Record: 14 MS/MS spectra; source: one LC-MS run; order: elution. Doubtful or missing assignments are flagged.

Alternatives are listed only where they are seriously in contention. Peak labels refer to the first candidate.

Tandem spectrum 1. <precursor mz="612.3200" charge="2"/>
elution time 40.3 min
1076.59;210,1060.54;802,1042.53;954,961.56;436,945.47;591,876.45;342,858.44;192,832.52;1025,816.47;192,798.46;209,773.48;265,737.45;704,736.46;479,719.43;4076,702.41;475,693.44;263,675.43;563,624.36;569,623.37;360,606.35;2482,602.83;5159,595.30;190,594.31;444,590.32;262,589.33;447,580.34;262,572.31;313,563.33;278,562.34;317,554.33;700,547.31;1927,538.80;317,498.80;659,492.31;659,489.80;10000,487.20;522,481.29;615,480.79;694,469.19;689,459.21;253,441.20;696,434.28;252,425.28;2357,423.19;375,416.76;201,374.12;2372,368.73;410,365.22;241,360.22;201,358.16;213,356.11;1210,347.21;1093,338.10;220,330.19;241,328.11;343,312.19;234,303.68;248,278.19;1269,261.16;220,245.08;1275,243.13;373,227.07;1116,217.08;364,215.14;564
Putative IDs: unidentified

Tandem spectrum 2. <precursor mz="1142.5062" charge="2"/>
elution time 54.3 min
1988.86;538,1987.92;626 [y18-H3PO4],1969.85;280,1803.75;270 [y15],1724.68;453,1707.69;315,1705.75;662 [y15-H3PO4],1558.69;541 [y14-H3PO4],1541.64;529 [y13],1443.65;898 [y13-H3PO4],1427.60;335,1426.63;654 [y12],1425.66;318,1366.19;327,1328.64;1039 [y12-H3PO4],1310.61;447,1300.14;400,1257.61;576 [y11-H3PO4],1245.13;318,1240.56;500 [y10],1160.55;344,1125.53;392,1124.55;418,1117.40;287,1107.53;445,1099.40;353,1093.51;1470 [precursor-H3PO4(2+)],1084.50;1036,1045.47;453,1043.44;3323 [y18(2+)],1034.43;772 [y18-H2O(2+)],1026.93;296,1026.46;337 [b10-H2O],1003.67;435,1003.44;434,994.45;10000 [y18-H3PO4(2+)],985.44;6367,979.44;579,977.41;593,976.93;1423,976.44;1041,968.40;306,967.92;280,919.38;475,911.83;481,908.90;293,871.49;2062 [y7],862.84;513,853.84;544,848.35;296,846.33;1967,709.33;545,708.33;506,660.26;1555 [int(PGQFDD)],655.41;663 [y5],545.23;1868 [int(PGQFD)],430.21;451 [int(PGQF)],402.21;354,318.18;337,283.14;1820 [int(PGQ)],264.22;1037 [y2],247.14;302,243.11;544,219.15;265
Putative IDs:
1. VVPGQFDDADS[+79.9663]SDSENR[+6.0201]DLK[+4.0251], probability 50%
2. VVPGQFDDADSS[+79.9663]DSENR[+6.0201]DLK[+4.0251], probability 45%
Too few site-determining ions to place the modification firmly.

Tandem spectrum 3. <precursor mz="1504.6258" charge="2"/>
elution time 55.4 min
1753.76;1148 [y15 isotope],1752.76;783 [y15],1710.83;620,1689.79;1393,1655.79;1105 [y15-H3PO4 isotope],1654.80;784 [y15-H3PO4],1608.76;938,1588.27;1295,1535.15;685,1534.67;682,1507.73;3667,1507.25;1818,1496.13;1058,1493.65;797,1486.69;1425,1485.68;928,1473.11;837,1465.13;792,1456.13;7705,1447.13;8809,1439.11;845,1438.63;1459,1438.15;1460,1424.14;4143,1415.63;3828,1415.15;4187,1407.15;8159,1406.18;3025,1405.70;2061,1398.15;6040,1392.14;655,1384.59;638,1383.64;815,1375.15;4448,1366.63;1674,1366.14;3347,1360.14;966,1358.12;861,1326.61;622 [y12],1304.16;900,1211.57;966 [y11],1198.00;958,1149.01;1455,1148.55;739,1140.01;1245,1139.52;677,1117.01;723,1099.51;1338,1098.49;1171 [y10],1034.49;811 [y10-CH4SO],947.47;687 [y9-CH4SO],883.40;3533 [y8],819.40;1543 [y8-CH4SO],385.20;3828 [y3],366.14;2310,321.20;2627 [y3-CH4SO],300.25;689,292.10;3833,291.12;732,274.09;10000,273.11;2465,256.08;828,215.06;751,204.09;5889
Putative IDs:
1. ALEEGDGSVSGSS[+79.9663]PR[+6.0201]S[+79.9663]DISQPASQDGM[+15.9949]R[+6.0201], probability 25%
2. ALEEGDGSVS[+79.9663]GSSPR[+6.0201]S[+79.9663]DISQPASQDGM[+15.9949]R[+6.0201], probability 10%
3. ALEEGDGS[+79.9663]VSGSSPR[+6.0201]S[+79.9663]DISQPASQDGM[+15.9949]R[+6.0201], probability 5%
4. ALEEGDGSVSGS[+79.9663]SPR[+6.0201]S[+79.9663]DISQPASQDGM[+15.9949]R[+6.0201], probability 5%
Too few site-determining ions to place the modification firmly.

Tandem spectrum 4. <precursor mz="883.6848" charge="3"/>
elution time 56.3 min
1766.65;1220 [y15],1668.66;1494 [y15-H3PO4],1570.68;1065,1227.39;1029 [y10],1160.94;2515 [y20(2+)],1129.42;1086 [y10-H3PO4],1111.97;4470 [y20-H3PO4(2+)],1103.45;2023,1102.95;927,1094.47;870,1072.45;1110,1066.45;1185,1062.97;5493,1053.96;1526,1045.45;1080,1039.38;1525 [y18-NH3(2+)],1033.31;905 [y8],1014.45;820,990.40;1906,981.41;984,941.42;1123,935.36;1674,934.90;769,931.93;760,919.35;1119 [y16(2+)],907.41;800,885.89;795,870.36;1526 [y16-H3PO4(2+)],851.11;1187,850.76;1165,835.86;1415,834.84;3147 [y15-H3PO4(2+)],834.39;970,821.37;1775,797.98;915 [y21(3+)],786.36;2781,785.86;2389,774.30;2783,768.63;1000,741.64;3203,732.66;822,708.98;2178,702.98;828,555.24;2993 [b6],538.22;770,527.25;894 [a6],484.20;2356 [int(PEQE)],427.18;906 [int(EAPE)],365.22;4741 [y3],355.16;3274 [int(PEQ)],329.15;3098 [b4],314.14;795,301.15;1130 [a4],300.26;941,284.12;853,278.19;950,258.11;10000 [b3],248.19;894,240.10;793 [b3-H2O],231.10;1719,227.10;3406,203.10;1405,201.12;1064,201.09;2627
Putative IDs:
1. GAEAPEQEAPEEALGHS[+79.9663]SC[+57.0215]SS[+79.9663]PSR[+6.0201], probability 35%
2. GAEAPEQEAPEEALGHSS[+79.9663]C[+57.0215]SS[+79.9663]PSR[+6.0201], probability 25%
3. GAEAPEQEAPEEALGHSSC[+57.0215]S[+79.9663]S[+79.9663]PSR[+6.0201], probability 10%
4. GAEAPEQEAPEEALGHS[+79.9663]S[+79.9663]C[+57.0215]SSPSR[+6.0201], probability 5%
Too few site-determining ions to place the modification firmly.

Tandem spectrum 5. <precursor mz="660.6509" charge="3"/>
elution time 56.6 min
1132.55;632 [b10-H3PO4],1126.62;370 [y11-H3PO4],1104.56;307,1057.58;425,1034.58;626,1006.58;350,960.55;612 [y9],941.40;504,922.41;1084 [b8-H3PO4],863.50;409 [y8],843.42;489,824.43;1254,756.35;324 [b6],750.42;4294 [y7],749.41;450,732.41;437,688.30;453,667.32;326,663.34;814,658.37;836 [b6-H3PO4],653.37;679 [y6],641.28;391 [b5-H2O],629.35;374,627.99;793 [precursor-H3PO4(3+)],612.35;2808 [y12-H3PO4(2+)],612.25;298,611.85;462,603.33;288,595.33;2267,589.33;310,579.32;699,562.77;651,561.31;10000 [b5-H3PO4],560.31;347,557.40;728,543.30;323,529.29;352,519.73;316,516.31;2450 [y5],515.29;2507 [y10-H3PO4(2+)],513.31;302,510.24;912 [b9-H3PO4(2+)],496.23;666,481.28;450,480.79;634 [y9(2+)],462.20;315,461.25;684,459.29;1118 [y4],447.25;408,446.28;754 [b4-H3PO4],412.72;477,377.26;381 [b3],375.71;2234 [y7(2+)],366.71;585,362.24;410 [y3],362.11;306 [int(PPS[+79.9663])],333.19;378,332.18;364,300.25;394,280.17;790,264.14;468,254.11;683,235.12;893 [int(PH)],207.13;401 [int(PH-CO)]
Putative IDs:
1. R[+6.0201]TLS[+79.9663]DPPS[+79.9663]PLPHGPPNK[+4.0251], probability 95%
Chemical formula: C74[13C]6H126[2H]4N24O30P2
Calculated mass: 1978.9312 Da
Precursor error: -0.2 ppm
Residues whose order the peaks leave open: R1-L3, S4-P6, P7-S8, P15-K17

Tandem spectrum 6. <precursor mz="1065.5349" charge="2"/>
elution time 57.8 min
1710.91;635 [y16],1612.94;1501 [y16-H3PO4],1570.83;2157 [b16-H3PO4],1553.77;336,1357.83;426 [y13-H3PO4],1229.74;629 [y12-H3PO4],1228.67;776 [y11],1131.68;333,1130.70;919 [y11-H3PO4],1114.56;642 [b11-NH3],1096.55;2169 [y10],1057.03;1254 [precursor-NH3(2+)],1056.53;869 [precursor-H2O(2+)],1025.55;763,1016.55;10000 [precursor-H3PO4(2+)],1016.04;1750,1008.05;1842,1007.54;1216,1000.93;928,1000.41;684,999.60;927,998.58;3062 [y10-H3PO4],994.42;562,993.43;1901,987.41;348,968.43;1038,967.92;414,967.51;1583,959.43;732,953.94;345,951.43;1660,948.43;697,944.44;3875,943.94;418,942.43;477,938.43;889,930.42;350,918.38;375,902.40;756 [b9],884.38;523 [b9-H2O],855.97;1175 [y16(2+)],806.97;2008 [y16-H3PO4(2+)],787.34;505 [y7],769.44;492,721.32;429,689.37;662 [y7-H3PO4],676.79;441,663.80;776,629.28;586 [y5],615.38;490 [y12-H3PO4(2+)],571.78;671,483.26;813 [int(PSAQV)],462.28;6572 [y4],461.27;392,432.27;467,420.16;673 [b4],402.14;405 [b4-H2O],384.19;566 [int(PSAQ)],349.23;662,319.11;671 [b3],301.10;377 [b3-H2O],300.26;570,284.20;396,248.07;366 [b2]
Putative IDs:
1. C[+57.0215]SATPSAQVK[+4.0251]PIVSAS[+79.9663]PPSR[+6.0201], probability 95%
Chemical formula: C80[13C]6H143[2H]4N26O32PS
Calculated mass: 2129.0585 Da
Precursor error: -1.5 ppm
Residues whose order the peaks leave open: C1-S2, P5-V9, P11-V13, S14-A15, P17-R20

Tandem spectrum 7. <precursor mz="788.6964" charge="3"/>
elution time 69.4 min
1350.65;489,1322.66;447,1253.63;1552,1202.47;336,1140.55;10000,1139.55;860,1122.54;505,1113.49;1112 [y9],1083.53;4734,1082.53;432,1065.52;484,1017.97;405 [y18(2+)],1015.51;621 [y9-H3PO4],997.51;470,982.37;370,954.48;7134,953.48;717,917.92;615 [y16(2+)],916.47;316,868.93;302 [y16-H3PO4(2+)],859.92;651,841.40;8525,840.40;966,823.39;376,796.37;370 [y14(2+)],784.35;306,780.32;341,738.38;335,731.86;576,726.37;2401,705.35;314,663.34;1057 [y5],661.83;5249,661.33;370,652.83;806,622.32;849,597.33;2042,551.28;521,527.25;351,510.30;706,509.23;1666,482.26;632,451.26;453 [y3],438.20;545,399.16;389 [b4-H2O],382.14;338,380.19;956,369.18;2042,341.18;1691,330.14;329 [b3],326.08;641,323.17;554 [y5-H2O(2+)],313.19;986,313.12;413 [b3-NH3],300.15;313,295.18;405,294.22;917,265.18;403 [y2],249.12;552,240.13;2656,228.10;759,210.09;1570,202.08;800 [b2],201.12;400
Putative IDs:
1. SNQSLGWGDSSK[+4.0251]PVSS[+79.9663]PDWNK[+4.0251], probability 65%
2. SNQSLGWGDSSK[+4.0251]PVS[+79.9663]SPDWNK[+4.0251], probability 25%
Too few site-determining ions to place the modification firmly.

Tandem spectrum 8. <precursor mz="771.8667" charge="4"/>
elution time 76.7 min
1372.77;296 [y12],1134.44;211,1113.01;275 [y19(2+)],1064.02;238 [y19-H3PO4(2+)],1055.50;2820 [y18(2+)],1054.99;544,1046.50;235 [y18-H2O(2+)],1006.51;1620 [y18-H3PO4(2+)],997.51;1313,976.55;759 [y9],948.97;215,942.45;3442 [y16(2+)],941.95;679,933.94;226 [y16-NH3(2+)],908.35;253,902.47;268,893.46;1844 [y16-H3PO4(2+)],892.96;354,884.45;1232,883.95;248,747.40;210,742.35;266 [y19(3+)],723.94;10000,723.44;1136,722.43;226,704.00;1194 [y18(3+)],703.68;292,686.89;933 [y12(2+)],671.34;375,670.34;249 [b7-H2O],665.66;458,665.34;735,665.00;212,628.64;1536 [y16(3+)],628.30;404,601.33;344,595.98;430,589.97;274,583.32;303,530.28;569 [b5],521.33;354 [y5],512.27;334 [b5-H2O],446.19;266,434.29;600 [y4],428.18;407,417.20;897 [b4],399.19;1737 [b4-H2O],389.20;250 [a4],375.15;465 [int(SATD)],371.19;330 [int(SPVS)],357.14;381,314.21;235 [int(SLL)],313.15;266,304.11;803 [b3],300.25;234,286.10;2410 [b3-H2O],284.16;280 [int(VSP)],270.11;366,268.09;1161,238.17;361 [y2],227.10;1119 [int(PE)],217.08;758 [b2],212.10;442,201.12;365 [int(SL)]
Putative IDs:
1. DTSLLASATDPEPC[+57.0215]SS[+79.9663]PHR[+6.0201]PQMVSPVSK[+4.0251], probability 70%
2. DTSLLASATDPEPC[+57.0215]S[+79.9663]SPHR[+6.0201]PQMVSPVSK[+4.0251], probability 20%
Too few site-determining ions to place the modification firmly.

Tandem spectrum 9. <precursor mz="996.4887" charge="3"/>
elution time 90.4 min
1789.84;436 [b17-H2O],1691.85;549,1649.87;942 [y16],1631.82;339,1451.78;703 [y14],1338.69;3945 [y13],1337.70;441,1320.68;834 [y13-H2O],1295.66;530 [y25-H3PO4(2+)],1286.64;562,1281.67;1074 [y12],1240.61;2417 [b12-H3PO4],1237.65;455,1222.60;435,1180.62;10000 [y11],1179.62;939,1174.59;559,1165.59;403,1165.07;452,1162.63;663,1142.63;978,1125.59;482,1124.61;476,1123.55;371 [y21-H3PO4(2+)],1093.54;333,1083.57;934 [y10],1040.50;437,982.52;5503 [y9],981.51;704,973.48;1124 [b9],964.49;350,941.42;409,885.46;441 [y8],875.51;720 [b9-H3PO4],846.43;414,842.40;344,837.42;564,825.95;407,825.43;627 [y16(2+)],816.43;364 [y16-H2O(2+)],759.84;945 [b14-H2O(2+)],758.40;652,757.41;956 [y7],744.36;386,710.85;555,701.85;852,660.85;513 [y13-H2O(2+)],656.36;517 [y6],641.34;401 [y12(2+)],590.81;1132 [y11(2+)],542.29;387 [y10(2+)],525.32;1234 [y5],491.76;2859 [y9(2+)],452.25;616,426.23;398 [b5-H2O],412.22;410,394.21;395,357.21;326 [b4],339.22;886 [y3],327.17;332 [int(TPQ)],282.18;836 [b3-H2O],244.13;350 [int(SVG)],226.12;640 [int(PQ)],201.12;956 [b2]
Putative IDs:
1. LSVGSVTS[+79.9663]R[+6.0201]PST[+79.9663]PTLGTPTPQTMSVSTK[+4.0251], probability 25%
2. LSVGSVTS[+79.9663]R[+6.0201]PS[+79.9663]TPTLGTPTPQTMSVSTK[+4.0251], probability 20%
3. LSVGS[+79.9663]VTSR[+6.0201]PST[+79.9663]PTLGTPTPQTMSVSTK[+4.0251], probability 20%
4. LSVGS[+79.9663]VTSR[+6.0201]PS[+79.9663]TPTLGTPTPQTMSVSTK[+4.0251], probability 15%
Too few site-determining ions to place the modification firmly.

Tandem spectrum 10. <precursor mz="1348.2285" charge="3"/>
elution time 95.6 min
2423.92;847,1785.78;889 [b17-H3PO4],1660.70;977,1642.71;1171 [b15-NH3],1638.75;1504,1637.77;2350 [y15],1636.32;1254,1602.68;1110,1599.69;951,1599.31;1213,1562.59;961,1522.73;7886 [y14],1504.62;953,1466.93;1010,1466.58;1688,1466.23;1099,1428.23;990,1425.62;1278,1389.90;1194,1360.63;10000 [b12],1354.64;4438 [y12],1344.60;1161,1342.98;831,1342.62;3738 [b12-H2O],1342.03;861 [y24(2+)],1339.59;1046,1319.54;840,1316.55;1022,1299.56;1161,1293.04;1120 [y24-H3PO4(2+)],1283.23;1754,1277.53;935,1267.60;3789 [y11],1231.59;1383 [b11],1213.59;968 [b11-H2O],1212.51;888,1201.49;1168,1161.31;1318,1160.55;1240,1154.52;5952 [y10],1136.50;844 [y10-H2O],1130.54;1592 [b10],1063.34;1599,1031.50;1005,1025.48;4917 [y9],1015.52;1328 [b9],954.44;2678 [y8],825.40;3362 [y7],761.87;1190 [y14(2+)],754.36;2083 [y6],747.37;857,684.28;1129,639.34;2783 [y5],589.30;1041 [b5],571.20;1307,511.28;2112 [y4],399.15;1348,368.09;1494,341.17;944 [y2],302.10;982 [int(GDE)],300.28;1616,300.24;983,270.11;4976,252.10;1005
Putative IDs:
1. EAPER[+6.0201]PSLEDTEPSDS[+79.9663]GDEM[+15.9949]MDPASLEAEADQGLC[+57.0215]R[+6.0201], probability 55%
2. EAPER[+6.0201]PSLEDTEPS[+79.9663]DSGDEMM[+15.9949]DPASLEAEADQGLC[+57.0215]R[+6.0201], probability 20%
3. EAPER[+6.0201]PSLEDTEPS[+79.9663]DSGDEM[+15.9949]MDPASLEAEADQGLC[+57.0215]R[+6.0201], probability 20%
Too few site-determining ions to place the modification firmly.

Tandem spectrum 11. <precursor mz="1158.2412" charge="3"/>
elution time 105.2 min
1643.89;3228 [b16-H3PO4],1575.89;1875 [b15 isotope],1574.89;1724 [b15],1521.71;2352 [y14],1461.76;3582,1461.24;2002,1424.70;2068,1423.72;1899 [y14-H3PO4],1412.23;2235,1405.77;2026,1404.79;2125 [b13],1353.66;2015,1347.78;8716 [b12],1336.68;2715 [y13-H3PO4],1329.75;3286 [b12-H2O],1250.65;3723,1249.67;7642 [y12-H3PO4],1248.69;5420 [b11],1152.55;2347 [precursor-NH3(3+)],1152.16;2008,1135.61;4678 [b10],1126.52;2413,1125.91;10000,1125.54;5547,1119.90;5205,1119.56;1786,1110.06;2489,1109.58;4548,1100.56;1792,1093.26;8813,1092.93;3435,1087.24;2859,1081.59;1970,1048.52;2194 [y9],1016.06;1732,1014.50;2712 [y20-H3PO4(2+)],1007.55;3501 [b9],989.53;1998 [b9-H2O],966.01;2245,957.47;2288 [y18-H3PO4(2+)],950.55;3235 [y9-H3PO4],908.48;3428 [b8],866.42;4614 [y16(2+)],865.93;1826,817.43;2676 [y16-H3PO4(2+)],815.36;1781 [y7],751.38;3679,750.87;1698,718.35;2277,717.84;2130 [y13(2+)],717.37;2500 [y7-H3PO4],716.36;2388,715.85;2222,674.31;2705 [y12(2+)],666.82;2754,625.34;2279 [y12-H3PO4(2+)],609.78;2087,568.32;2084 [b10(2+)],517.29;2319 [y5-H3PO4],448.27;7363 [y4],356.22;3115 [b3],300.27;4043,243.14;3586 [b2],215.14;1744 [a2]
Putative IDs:
1. ELLVSQHTVQLVGGLS[+79.9663]PLSSPSDTK[+4.0251]AES[+79.9663]PAEK[+4.0251], probability 99%
Chemical formula: C143H232[2H]8N38O57P2
Calculated mass: 3471.7027 Da
Precursor error: -0.3 ppm
Residues whose order the peaks leave open: E1-L2, V4-T8, G14-L15, P17-L18, P21-D23, T24-K25, A26-S28, P29-K32

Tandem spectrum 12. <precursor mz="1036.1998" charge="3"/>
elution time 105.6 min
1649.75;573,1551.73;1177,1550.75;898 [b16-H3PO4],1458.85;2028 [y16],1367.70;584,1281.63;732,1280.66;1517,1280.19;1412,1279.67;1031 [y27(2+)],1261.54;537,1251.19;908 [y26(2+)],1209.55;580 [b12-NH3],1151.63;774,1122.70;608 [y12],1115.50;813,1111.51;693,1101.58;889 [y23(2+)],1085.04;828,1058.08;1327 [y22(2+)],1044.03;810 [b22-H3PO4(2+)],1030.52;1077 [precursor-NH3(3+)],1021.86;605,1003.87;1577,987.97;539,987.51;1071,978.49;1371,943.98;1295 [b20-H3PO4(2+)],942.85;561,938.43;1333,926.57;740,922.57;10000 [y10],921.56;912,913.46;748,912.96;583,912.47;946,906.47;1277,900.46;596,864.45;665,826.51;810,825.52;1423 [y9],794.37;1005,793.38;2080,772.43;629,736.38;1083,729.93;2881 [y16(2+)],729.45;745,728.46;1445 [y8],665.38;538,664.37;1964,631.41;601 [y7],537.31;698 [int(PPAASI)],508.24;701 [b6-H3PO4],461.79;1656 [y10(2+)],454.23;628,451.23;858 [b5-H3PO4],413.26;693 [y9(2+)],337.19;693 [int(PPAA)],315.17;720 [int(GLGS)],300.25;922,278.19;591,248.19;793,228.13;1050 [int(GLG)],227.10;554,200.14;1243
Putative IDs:
1. NS[+79.9663]PGLGSLVSPHGPHMPPAASIPPPPGLGGVK[+4.0251], probability 85%
Chemical formula: C136H213[2H]4N38O41PS
Calculated mass: 3105.5773 Da
Precursor error: +0.1 ppm
Residues whose order the peaks leave open: N1-L5, S7-V9, P11-M16, P17-A20, S21-I22, P26-K32

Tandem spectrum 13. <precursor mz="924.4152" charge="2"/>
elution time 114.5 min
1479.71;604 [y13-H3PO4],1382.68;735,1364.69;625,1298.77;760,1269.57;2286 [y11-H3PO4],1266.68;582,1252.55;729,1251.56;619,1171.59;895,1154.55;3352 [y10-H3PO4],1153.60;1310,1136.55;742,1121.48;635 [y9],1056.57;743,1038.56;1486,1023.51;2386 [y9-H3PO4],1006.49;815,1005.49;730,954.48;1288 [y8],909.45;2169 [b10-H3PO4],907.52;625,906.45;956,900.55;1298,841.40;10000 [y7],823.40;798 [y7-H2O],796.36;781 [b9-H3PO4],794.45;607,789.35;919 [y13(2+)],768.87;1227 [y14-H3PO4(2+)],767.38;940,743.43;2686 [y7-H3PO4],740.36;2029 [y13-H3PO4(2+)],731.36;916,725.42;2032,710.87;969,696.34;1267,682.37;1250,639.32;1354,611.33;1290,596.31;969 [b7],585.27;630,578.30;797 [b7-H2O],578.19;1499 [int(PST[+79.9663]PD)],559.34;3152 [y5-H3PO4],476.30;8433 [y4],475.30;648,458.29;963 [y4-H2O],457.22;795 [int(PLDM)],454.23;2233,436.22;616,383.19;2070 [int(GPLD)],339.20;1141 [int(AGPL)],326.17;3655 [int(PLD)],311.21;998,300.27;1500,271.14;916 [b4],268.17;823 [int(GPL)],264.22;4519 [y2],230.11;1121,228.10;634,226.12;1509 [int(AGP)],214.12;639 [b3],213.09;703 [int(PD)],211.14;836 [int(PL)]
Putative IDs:
1. AAAGPLDMS[+79.9663]LPST[+79.9663]PDIK[+4.0251], probability 95%
Chemical formula: C73H120[2H]4N18O31P2S
Calculated mass: 1846.8127 Da
Precursor error: +1.7 ppm
Residues whose order the peaks leave open: P5-D7, P11-T13, P14-D15, I16-K17

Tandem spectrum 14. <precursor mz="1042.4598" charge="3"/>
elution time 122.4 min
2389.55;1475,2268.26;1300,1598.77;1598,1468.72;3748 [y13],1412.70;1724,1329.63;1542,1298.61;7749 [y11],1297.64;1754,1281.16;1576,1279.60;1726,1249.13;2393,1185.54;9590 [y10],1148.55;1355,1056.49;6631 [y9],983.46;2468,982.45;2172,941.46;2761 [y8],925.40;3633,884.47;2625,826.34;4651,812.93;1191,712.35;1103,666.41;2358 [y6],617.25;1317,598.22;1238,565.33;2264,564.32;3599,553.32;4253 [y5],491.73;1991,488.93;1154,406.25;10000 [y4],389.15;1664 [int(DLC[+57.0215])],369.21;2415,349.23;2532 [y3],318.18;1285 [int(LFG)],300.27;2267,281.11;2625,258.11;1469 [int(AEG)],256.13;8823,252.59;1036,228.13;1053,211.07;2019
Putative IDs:
1. ASS[+79.9663]DLC[+57.0215]DLVSNQSAEGLLEDC[+57.0215]DLFGPAR[+6.0201], probability 45%
2. AS[+79.9663]SDLC[+57.0215]DLVSNQSAEGLLEDC[+57.0215]DLFGPAR[+6.0201], probability 30%
3. ASSDLC[+57.0215]DLVS[+79.9663]NQSAEGLLEDC[+57.0215]DLFGPAR[+6.0201], probability 10%
4. ASSDLC[+57.0215]DLVSNQS[+79.9663]AEGLLEDC[+57.0215]DLFGPAR[+6.0201], probability 5%
Too few site-determining ions to place the modification firmly.

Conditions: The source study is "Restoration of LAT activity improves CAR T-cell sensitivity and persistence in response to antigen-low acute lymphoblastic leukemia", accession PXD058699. In terms of species, the sample is from Homo sapiens. SDS/TCEP lysis, SP3 digestion with Lys-C/trypsin, TiO2 then Fe-NTA phosphopeptide enrichment, high-pH C18 fractionation into 12 concatenated fractions; SILAC (light/medium/heavy) analysed on Q Exactive HF-X. Sample conditions: strain: Jurkat (CD22BBz CAR clone) co-incubated with NALM6; material: cells; time: 15 min co-incubation; extract: phosphopeptides (TiO2 and Fe-NTA enrichment); fraction: high pH fraction 5. enzyme=trypsin. Which instrument and fragmentation? Q Exactive HF-X and HCD.